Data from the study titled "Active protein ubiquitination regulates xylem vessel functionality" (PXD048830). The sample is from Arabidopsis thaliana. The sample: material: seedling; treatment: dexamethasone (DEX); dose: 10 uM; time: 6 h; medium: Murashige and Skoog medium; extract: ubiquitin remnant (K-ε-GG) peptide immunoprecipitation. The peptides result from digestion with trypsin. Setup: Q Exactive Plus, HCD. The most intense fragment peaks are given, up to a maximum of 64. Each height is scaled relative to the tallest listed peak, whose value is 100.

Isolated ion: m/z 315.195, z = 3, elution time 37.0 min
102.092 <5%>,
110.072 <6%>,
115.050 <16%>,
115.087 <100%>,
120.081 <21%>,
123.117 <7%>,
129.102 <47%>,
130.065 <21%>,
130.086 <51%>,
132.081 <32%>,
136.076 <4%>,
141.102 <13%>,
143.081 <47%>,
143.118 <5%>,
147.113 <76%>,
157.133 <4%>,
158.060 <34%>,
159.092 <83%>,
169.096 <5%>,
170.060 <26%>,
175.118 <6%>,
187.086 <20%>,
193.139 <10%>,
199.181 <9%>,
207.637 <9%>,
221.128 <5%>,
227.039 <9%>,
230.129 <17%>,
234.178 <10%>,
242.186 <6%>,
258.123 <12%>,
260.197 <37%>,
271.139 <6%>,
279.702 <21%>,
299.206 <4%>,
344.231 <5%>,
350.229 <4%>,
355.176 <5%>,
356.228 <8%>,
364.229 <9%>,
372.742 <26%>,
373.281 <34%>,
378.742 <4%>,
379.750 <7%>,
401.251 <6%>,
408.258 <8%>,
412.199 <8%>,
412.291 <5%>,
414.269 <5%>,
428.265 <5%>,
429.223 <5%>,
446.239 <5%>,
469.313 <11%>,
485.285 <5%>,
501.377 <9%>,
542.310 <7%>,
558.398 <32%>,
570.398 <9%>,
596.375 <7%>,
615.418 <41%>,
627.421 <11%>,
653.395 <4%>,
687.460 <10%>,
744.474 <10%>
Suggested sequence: AAWK[GG]LLK
Match confidence: 50%
Competing matches: AAWK[GG]ILK (prob. 50%)
Leucine and isoleucine cannot be told apart here.
Measured neutral mass: 942.563 Da
Peak annotations for the first candidate:
mz,ion
115.087,a(2)+
129.102,y(1)-H2O+
130.086,y(1)-NH3+
143.081,b(2)+
147.113,y(1)+
159.092,W immonium
230.129,internal AW-CO
242.186,y(2)-H2O+
258.123,internal AW
260.197,y(2)+
356.228,internal K[GG]L
373.281,y(3)+
401.251,y(5)++
429.223,internal WK[GG]
469.313,internal K[GG]LL
542.310,internal WK[GG]L
615.418,y(4)+